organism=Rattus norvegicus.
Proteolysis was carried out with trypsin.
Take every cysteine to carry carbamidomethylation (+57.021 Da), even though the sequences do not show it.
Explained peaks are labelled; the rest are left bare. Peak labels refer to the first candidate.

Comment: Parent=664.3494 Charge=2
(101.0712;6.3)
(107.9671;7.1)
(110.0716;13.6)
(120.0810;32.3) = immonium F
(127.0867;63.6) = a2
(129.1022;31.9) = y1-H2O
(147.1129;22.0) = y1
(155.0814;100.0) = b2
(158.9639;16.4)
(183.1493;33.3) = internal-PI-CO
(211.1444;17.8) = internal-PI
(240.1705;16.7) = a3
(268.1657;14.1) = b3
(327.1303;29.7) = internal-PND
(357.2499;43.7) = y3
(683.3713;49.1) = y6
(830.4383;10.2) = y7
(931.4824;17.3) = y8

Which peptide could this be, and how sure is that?
GPIETFPNDPIK (almost certain, 99%)